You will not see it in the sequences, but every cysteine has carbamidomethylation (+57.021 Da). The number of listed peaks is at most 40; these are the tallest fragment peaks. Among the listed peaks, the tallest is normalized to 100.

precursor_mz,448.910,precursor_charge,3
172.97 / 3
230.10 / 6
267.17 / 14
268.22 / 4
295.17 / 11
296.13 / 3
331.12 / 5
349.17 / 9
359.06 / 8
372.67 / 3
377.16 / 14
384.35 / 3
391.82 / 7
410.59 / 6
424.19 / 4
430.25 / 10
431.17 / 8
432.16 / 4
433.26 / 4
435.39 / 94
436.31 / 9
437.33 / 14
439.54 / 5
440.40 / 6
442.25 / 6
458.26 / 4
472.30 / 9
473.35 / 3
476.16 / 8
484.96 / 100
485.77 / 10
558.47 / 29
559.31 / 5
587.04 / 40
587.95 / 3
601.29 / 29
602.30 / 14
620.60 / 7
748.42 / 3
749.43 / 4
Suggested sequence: DGGFVPLHIHPR, 0.90
PTMs: none | Chemical formula: C62H93N19O15 | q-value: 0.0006 | Taxon: Ceratopteris richardii | Precursor neutral mass: 1343.708 Da
Identified fragments:
435.39 → y7(2+)
484.96 → y8(2+)
558.47 → y9(2+)
587.04 → y10(2+)
172.97 → b2
230.10 → b3
377.16 → b4
476.16 → b5
458.26 → b5-H2O
349.17 → a4

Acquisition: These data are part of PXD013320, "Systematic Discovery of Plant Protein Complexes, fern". In terms of species, the sample is from Ceratopteris richardii. The sample: run type: fraction series; material: frond extract; extract: native extract, size exclusion chromatography. The peptides result from digestion with trypsin. Note that the instrument was Orbitrap Fusion. MS2 resolution: low (0.5 m/z tolerance).